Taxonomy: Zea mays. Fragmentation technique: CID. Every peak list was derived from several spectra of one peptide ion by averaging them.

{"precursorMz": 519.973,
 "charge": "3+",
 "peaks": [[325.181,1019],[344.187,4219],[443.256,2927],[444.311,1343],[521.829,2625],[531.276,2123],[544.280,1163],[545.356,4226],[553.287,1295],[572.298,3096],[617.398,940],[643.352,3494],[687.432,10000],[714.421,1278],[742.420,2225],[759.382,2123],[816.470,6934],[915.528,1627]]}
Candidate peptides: {"LWPFVVEAATVVVK": "90%"}
PTMs: none
Molecular formula: C77H120N16O18
Calculated mass: 1556.8967 Da
Bond coverage: 6 of 13
Stretches of unproven order: L1-F4, V11-K14
Labelled peaks: y7 (687.432); y8 (816.470); y5 (545.356); int PFV (344.187); b5 (643.352); int PFVVE (572.298); int PFVV (443.256); b6 (742.420); y9 (915.528); y4 (444.311); a6 (714.421); b4 (544.280)